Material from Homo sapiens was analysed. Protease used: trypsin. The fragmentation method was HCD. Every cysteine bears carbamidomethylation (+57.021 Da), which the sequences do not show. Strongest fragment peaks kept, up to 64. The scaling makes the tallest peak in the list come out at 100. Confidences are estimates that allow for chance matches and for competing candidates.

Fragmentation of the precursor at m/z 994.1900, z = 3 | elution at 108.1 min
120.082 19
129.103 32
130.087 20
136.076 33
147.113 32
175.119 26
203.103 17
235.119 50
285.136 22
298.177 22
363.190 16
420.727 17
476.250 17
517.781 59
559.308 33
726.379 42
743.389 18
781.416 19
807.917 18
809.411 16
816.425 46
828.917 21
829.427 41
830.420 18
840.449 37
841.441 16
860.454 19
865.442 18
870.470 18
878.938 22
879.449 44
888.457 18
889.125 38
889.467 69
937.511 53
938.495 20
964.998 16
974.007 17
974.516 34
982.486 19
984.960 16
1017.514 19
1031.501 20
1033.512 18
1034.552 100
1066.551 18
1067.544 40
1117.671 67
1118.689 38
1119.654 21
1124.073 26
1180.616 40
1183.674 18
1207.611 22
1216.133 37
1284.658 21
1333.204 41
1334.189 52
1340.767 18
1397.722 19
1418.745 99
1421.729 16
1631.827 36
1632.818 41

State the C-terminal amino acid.
K, that is, lysine.

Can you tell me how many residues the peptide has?
Length: 28 residues.

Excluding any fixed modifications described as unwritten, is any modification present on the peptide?
No, none.

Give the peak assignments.
147.11 [y1 +K], 363.19 [y3 +SE], 559.31 [y5 +PV], 743.39 [y7 +PS], 840.45 [y8 +P], 420.73 [y8++], 937.51 [y9 +P], 1034.55 [y10 +P], 517.78 [y10++], 1067.54 [y20++], 1124.07 [y21++ +L], 1180.62 [y22++ +L], 1216.13 [y23++ +A], 1284.66 [y24++ +H], 1333.20 [y25++ +P], 889.13 [y25+++], 203.10 [b2 +TT], 938.50 [b17++], 974.01 [b18++ +A], 129.10 [y1-H2O], 130.09 [y1-NH3], 726.38 [y7-NH3], 1017.51 [y10-NH3], 1207.61 [y23-NH3++], 298.18 [b3-H2O], 879.45 [b16-NH3++], 965.00 [b18-H2O++], 235.12 [internal PH], 476.25 [internal PPPPS], 889.47 [y25+++ isotope], 974.52 [b18++ isotope]

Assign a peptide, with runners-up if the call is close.
TTIPHALLTWRPNSGETAPPPPSPVSEK (very strong)